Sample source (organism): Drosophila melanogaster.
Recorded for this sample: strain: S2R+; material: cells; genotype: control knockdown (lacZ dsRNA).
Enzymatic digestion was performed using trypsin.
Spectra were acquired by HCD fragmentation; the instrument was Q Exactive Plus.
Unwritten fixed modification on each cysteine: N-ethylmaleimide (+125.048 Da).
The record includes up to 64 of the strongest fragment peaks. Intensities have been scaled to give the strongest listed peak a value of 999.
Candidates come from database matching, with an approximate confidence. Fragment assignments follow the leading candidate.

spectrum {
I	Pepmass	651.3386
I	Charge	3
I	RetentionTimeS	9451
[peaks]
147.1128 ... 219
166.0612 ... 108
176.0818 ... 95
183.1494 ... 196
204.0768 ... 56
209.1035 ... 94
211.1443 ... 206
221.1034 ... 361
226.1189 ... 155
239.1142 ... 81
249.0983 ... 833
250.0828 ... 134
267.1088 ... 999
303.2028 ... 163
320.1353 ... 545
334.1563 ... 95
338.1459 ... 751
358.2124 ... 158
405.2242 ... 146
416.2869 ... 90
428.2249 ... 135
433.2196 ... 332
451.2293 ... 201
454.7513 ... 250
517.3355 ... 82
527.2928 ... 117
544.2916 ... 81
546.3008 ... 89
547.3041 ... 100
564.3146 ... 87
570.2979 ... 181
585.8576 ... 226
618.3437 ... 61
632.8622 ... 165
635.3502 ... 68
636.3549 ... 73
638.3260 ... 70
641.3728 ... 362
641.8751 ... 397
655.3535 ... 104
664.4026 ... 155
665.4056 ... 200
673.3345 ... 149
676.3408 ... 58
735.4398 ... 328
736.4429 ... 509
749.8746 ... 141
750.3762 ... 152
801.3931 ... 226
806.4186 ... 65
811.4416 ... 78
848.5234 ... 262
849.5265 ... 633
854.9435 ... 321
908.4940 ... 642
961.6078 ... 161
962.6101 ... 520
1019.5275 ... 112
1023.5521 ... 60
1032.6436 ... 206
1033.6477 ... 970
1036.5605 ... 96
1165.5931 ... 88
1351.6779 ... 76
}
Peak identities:
ion	m/z
y1 +K	147.1128
y4 +GSH	428.2249
y5 +V	527.2928
y6 +Q	655.3535
y8 +GV	811.4416
y9 +P	908.4940
y9++	454.7513
y10 +Q	1036.5605
y11 +E	1165.5931
y12 +W	1351.6779
y12++	676.3408
y13++ +F	749.8746
y14++ +L	806.4186
y15++ +P	854.9435
y15+++	570.2979
y6-NH3	638.3260
y10-NH3	1019.5275
b3-H2O	226.1189
y13++ isotope	750.3762
Candidate peptides:
1) GSVPLFWEQPGVQVGSHK | 99%
Chemical formula: C90H134N24O25
Monoisotopic mass: 1950.9952 Da
Matched intensity: 21%
Backbone bonds with an ion: 12 of 17
Species: Drosophila melanogaster
Observed mass: 1950.994 Da
Residues whose order the peaks leave open: G1-V3, G11-V12, G15-H17
Another precursor seems to contribute: EHALLAFTLGVK [z=2] - b2 267.1088, y3 303.2028, b3 338.1459, y4 416.2869, b4 451.2293, y5 517.3355, b5 564.3146, b6 635.3502, y6 664.4026, y7 735.4398, y8 848.5234, y9 961.6078, y10 1032.6436